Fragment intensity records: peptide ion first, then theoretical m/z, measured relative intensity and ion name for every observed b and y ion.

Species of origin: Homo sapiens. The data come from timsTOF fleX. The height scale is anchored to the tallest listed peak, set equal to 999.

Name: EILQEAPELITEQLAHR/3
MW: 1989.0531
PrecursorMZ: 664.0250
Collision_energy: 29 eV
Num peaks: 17
243.13 340 b2
312.18 198 y2
356.22 354 b3
427.73 354 y7^2
484.28 191 b4
613.32 213 b5
624.36 326 y5
653.86 361 y11^2
689.38 666 y12^2
753.90 333 y13^2
817.93 999 y14^2
854.45 468 y7
874.47 489 y15^2
967.53 99 y8
1080.62 78 y9
1306.71 156 y11
1377.75 305 y12

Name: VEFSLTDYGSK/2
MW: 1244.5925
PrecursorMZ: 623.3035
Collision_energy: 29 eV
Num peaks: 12
229.12 311 b2
376.19 271 b3
454.23 364 y4
569.26 364 y5
576.30 596 b5
670.30 780 y6
677.35 463 b6
783.39 688 y7
792.38 721 b7
870.42 999 y8
1017.49 470 y9
1146.53 410 y10

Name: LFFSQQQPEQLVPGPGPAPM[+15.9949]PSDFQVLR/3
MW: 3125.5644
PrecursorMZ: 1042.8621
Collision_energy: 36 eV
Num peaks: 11
408.23 383 b3
495.26 41 b4
623.32 205 b5
764.38 301 y14^2
841.42 999 y16^2
947.50 283 y18^2
1011.53 251 y19^2
1124.58 141 y21^2
1233.59 146 b10
1373.69 150 y12
1445.74 46 b12

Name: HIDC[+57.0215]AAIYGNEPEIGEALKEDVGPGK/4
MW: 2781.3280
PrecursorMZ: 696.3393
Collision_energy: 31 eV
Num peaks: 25
457.28 155 y5
472.72 612 b8^2
501.23 488 b9^2
526.21 426 b4
597.24 527 b5
600.32 472 y12^2
622.77 279 b11^2
656.86 651 y13^2
668.28 999 b6
701.35 147 y7
721.38 449 y14^2
769.91 488 y15^2
781.37 968 b7
829.44 434 y8
834.43 434 y16^2
891.45 372 y17^2
919.96 380 y18^2
944.43 403 b8
1001.45 240 b9
1001.49 472 y19^2
1142.61 77 y11
1199.63 341 y12
1244.54 248 b11
1312.71 356 y13
1538.81 341 y15

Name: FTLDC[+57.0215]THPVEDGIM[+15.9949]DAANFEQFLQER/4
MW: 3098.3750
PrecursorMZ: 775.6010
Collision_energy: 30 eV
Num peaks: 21
304.16 370 y2
432.22 801 y3
545.30 530 y4
548.77 999 y8^2
605.80 962 y9^2
637.27 542 b5
692.37 765 y5
743.34 789 b13^2
816.86 703 b14^2
820.43 271 y6
874.37 444 b15^2
875.37 271 b7
909.89 382 b16^2
945.41 432 b17^2
949.47 777 y7
1002.43 555 b18^2
1075.96 703 b19^2
1096.54 604 y8
1210.59 567 y9
1334.59 691 b23^2
1632.70 370 b14

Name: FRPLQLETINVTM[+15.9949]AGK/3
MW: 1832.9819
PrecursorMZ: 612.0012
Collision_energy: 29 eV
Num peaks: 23
321.69 760 b5^2
378.23 806 b6^2
422.21 568 y4
442.75 596 b7^2
493.28 522 b8^2
514.31 504 b4
523.25 486 y5
549.82 504 b9^2
606.84 422 b10^2
622.32 412 y6
642.37 605 b5
656.37 541 b11^2
736.37 999 y7
755.46 522 b6
765.91 641 y14^2
849.45 605 y8
884.50 578 b7
950.50 183 y9
985.55 192 b8
1079.54 339 y10
1098.63 92 b9
1192.62 92 y11
1212.67 82 b10